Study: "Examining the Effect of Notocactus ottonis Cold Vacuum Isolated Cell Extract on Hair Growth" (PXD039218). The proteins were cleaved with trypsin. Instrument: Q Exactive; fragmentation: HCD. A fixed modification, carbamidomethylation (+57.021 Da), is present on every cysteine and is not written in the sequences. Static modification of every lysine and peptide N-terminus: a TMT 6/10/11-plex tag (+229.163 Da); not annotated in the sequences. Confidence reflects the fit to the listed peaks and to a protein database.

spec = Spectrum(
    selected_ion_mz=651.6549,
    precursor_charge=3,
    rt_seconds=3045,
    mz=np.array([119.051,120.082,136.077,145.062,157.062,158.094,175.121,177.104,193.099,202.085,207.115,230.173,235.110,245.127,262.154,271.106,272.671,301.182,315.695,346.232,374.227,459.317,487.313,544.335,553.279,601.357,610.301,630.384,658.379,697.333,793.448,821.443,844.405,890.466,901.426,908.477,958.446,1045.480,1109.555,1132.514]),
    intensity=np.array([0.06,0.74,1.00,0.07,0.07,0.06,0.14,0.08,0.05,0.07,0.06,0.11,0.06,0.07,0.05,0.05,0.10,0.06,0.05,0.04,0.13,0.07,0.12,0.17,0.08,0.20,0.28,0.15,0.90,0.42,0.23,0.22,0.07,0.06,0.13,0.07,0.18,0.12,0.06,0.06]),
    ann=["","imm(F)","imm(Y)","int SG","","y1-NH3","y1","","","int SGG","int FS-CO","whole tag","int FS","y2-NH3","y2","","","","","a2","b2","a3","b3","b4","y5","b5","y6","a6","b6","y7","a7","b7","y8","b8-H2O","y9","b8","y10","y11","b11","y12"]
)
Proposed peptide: GSLGGGYSSGGFSGGSFSR (confidence 0.99)
Modified residues: only the fixed ones
Chemical formula: C81[13C]4H126N23[15N]O29
Intensity explained: 92%
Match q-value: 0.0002
From protein: Keratin, type I cytoskeletal 10 (Krt10, P02535)
Order taken from the database: G1-S2, G15-F17